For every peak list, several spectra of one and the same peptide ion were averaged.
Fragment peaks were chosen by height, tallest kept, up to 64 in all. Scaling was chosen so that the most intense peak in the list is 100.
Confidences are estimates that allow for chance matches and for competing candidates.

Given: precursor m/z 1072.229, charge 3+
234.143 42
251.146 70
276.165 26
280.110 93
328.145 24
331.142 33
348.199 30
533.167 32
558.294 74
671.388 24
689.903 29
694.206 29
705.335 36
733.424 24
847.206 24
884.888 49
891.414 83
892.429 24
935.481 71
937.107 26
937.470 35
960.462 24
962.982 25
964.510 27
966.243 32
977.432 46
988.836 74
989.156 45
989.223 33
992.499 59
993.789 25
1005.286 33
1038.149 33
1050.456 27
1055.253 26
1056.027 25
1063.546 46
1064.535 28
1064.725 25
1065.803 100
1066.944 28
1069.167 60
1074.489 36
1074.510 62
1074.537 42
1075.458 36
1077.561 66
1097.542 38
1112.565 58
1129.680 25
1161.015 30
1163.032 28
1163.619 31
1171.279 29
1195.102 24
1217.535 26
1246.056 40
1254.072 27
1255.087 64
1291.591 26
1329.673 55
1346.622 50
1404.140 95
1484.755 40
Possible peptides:
1. LHPPVPLLLPHYSLDAC(cam)EVAGYTIPANTR (confidence 90%)
Calculated monoisotopic mass: 3213.6645 Da; Intensity explained: 21%; From protein: indole-2-monooxygenase (CYP71C4, Q43257); Residues: 399-427; Species: Zea mays; Stretches of unproven order: L1-H2, P4-V19, Y22-T23, P25-N27, T28-R29
Annotated peaks:
234.143 42 unknown
251.146 70 b2
276.165 26 y2
280.110 93 unknown
328.145 24 unknown
331.142 33 unknown
348.199 30 b3
533.167 32 unknown
558.294 74 y5
671.388 24 y6
689.903 29 unknown
694.206 29 unknown
705.335 36 unknown
733.424 24 unknown
847.206 24 unknown
884.888 49 unknown
891.414 83 unknown
892.429 24 unknown
935.481 71 y8
937.107 26 unknown
937.470 35 unknown
960.462 24 unknown
962.982 25 unknown
964.510 27 unknown
966.243 32 unknown
977.432 46 unknown
988.836 74 y27^3
989.156 45 y27^3+i
989.223 33 unknown
992.499 59 y9
993.789 25 unknown
1005.286 33 unknown
1038.149 33 unknown
1050.456 27 unknown
1055.253 26 unknown
1056.027 25 unknown
1063.546 46 y10
1064.535 28 y10+i
1064.725 25 unknown
1065.803 100 unknown
1066.944 28 unknown
1069.167 60 unknown
1074.489 36 unknown
1074.510 62 unknown
1074.537 42 unknown
1075.458 36 unknown
1077.561 66 unknown
1097.542 38 unknown
1112.565 58 unknown
1129.680 25 unknown
1161.015 30 unknown
1163.032 28 unknown
1163.619 31 unknown
1171.279 29 unknown
1195.102 24 unknown
1217.535 26 unknown
1246.056 40 unknown
1254.072 27 unknown
1255.087 64 unknown
1291.591 26 unknown
1329.673 55 unknown
1346.622 50 unknown
1404.140 95 unknown
1484.755 40 unknown

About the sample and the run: The sample originates from Zea mays. Precursors were fragmented using CID.